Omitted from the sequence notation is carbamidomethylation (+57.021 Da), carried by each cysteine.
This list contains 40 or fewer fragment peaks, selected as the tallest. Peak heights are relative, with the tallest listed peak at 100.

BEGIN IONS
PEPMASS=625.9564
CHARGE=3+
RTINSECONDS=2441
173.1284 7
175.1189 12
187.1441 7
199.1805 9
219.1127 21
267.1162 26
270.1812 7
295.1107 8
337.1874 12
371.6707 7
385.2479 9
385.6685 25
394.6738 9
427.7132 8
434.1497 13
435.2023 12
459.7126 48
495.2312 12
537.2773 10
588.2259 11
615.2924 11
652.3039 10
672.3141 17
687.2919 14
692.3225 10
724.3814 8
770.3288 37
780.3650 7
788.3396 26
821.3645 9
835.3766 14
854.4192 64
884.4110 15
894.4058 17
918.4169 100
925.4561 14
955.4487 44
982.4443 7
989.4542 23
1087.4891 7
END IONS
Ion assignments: 175.1189 y1, 427.7132 y7-CH4SO²⁺, 434.1497 b3, 459.7126 y7²⁺, 495.2312 y8²⁺, 588.2259 b5, 687.2919 b6, 692.3225 y5, 770.3288 b7-H2O, 788.3396 b7, 821.3645 y6, 854.4192 y7-CH4SO, 918.4169 y7, 925.4561 y8-CH4SO, 989.4542 y8
Leading candidate: CWSPGVTVAPEM[+15.9949]CPIR
Confidence: 99%
Mods: oxidation on M12
Elemental formula: C80H126N22O24S3
Calculated mass: 1874.8477 Da
Mass error: -0.2 ppm
Matched intensity: 55%
Bonds covered: 9 of 15
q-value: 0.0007
Neutral mass: 1874.847 Da
Residues whose order the peaks leave open: C1-S3, P4-G5, M12-I15

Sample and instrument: Taxon: Homo sapiens. The protease used was trypsin. Mass spectrometer: Orbitrap Fusion Lumos. Fragmentation method: HCD.